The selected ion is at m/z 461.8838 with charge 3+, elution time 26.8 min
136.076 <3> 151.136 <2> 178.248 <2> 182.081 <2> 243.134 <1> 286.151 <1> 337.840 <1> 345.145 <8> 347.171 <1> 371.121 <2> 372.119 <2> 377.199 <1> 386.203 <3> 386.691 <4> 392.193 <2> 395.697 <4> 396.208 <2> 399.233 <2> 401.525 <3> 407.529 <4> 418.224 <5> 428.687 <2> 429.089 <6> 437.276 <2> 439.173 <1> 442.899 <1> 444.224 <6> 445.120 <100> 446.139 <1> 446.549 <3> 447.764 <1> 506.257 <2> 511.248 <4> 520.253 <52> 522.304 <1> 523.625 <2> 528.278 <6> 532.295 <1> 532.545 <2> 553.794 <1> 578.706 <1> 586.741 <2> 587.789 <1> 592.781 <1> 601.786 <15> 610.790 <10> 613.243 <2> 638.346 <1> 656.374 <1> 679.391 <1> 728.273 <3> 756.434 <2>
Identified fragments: y1 +Y (182.081) | y2 +Y (345.145) | y4 +MH (613.243) | y5 +D (728.273) | y6(2+) +K (428.687) | b2 +RE (286.151) | b3 +L (399.233) | b4 +E (528.278) | b5 +K (656.374) | b6(2+) +D (386.203) | b8(2+) +MH (520.253) | b9(2+) +Y (601.786) | b4-17 (511.248) | b6-18(2+) (377.199) | b9-18(2+) (592.781) | Imm-Y (136.076)
Candidates:
  RELEKDMHYY (confidence 99%)
Chemical formula: C61H90N16O19S; Bonds covered: 7 of 9; Residues the ladder does not order: R1-E2, M7-H8

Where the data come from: Sample: Homo sapiens. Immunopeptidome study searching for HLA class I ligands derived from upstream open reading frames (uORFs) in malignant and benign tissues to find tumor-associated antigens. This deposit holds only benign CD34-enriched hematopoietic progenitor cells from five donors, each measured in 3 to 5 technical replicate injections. Sample conditions: material: CD34-enriched hematopoietic progenitor cells from mobilized blood; clinical group: benign (no hematological malignancy); extract: HLA class I peptides (W6/32 immunoaffinity); method: nano-LC-MS/MS, Orbitrap Fusion Lumos, CID, positive. There was no protease digestion in this experiment. The method of fragmentation was CID.